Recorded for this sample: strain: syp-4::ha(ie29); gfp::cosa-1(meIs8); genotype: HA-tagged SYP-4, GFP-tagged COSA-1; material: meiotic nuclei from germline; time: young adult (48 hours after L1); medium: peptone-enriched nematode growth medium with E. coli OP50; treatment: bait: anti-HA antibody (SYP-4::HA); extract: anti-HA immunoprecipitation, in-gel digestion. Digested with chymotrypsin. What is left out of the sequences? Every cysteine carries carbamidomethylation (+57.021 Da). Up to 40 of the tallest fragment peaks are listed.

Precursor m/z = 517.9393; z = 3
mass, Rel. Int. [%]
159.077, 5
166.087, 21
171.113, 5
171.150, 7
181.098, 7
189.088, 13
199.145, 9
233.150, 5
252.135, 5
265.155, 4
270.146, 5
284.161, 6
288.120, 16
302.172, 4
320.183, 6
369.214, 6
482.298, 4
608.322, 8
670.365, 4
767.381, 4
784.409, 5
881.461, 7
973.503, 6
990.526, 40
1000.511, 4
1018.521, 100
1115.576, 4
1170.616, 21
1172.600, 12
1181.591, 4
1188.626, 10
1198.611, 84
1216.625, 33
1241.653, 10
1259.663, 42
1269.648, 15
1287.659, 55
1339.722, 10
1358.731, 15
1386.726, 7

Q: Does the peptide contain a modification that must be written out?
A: Negative.

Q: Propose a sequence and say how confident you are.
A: ERIRDNPHPTAVF
Chance of being right: 99%

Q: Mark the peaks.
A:
  166.087 y1
  265.155 y2
  670.365 b5
  784.409 b6
  881.461 b7
  1018.521 b8
  1115.576 b9
  1216.625 b10
  1287.659 b11
  1386.726 b12
  767.381 b6-NH3
  1000.511 b8-H2O
  1198.611 b10-H2O
  1269.648 b11-H2O
  990.526 a8
  1188.626 a10
  1259.663 a11
  1358.731 a12
  171.113 int AV
  252.135 int PTA-H2O
  270.146 int PTA
  369.214 int PTAV

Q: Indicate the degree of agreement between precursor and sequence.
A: The error is +0.4 ppm, given a calculated m/z of 517.9391.

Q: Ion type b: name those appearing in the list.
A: b5, b6, b7, b8, b9, b10, b11 and b12.

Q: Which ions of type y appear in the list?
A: y1 and y2.